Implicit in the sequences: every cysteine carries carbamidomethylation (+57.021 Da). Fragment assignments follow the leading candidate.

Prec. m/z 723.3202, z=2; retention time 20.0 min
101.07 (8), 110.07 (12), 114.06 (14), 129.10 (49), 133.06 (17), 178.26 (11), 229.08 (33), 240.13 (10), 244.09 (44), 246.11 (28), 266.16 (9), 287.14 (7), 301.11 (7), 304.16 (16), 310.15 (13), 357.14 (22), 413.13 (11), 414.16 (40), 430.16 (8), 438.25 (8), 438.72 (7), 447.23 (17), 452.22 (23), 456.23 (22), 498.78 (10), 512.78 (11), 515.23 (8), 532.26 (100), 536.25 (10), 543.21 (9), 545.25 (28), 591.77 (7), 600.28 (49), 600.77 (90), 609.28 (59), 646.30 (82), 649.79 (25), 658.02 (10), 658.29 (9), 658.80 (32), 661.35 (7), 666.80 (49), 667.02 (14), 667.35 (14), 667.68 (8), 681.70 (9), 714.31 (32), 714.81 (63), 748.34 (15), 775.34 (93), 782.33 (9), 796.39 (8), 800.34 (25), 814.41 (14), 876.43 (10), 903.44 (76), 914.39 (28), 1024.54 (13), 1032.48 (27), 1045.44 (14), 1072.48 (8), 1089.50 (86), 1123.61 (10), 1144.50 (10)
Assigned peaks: 304.16 = y2, 532.26 = y4, 646.30 = y5, 775.34 = y6, 903.44 = y7, 452.22 = y7++, 1032.48 = y8, 1089.50 = y9, 545.25 = y9++, 609.28 = y10++, 666.80 = y11++, 114.06 = b1, 229.08 = b2, 357.14 = b3, 414.16 = b4, 543.21 = b5, 800.34 = b7, 914.39 = b8, 649.79 = b11++, 287.14 = y2-NH3, 515.23 = y4-NH3, 1072.48 = y9-NH3, 536.25 = y9-H2O++, 600.28 = y10-H2O++, 600.77 = y10-NH3++, 658.29 = y11-NH3++, 782.33 = b7-H2O, 714.31 = parent-H2O++, 714.81 = parent-NH3++, 244.09 = internal-DQ, 301.11 = internal-DQG, 430.16 = internal-DQGE, 101.07 = Q immonium
Proposed peptide: [Acetyl]-ADQGEKENPMRE
Confidence: 0.99
Lower-ranked matches: -
Mods: acetylation on the N-terminus
Calculated monoisotopic mass: 1444.6253 Da
Precursor error: +0.4 ppm
Explained intensity: 73%
From protein: Isoform 2 of Large ribosomal subunit protein uL5 (RPL11, P62913-2)
Residues the ladder does not order: P9-M10

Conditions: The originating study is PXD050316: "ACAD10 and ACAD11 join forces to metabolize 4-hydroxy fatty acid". The sample under study is from Homo sapiens. The digest was prepared with Glu-C. Note that the data were acquired on Orbitrap Fusion Lumos with HCD fragmentation.